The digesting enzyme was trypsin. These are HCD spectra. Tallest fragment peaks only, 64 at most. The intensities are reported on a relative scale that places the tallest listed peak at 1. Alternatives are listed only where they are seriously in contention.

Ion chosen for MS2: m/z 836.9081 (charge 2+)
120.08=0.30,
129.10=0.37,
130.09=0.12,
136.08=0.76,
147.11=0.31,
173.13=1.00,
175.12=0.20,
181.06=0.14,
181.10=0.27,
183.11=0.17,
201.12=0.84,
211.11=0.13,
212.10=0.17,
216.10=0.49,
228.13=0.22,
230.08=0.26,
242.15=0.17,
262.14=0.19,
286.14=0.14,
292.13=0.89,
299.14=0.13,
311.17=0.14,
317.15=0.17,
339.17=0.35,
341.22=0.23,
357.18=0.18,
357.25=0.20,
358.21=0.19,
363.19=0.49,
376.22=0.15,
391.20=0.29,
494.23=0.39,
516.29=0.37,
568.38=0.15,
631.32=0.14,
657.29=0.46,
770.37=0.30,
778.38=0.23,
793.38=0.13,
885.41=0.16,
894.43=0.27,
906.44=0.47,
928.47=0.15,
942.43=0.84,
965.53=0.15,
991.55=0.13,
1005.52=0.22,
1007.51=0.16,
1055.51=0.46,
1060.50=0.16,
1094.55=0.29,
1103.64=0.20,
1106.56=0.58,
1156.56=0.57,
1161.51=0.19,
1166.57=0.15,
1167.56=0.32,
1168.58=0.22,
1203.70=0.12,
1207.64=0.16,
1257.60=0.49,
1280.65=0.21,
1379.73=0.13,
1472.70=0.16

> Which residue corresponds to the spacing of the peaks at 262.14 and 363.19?
For a gap of 101.05, the match is threonine (T), with residue mass 101.05.

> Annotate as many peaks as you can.
y1 +K = 147.11; y2 +D = 262.14; y3 +T = 363.19; y4 +M = 494.23; y5 +Y = 657.29; y6 +I = 770.37; y7 +D = 885.41; y8 +G = 942.43; y9 +L = 1055.51; y10 +T = 1156.56; y11 +T = 1257.60; y13 +SQ = 1472.70; b2 +SL = 201.12; y1-H2O = 129.10; y1-NH3 = 130.09; b2-H2O = 183.11; a2 = 173.13; int(SQ) = 216.10; int(LGD) = 286.14; int(SQT-H2O) = 299.14; int(SQT) = 317.15; imm(Y) = 136.08

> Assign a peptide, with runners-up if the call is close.
SLSQTTLGDIYMTDK, almost certain